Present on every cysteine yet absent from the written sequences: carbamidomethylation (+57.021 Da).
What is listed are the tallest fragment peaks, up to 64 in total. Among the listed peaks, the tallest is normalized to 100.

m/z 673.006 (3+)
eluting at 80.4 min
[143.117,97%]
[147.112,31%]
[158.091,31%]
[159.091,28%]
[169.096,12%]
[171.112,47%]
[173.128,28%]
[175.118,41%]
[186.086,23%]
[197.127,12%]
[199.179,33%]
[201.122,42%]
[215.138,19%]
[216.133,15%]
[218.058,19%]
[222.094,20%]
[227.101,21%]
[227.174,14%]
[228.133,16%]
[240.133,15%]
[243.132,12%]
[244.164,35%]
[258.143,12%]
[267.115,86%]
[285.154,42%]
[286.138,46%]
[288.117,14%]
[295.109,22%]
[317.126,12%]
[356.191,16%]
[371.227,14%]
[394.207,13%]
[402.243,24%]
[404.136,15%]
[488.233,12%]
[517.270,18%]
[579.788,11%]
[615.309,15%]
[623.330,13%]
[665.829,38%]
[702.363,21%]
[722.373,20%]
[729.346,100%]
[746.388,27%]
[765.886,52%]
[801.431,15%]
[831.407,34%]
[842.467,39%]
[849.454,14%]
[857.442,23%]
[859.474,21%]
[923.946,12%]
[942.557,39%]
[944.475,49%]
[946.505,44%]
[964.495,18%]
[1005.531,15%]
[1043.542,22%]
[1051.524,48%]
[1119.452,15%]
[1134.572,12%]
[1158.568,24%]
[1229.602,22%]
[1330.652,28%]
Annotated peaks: 143.117 (a2), 158.091 (y1-17), 171.112 (b2), 173.128 (int. SI-28), 175.118 (y1), 186.086 (int. NA), 197.127 (int. IT-18), 201.122 (int. SI), 215.138 (int. IT), 216.133 (int. SK), 228.133 (int. IN), 285.154 (b3), 286.138 (int. ADV), 288.117 (int. TAD), 317.126 (int. NAM), 356.191 (b4), 402.243 (y3), 517.270 (y4), 579.788 (y10^2), 615.309 (y11^2), 665.829 (y12^2), 722.373 (y13^2), 729.346 (y6), 765.886 (y14^2), 831.407 (y15^2), 857.442 (y7), 923.946 (y17^2), 944.475 (y8), 1043.542 (y9), 1158.568 (y10), 1229.602 (y11), 1330.652 (y12)
Candidate: GINAMSITADVSKPDDVQR - 0.99
Modified residues: none
Chemical formula: C83H141N25O31S
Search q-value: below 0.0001
From protein: D-arabinitol 2-dehydrogenase [ribulose-forming] (zgc:113054, A0A671XF61)
Position in protein: 357-375
Organism: Sparus aurata
Measured neutral mass: 2015.996 Da

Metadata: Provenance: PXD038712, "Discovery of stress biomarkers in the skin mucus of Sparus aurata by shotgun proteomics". In terms of species, the sample is from Sparus aurata. Protease for the digest: trypsin. The instrument used was Q Exactive.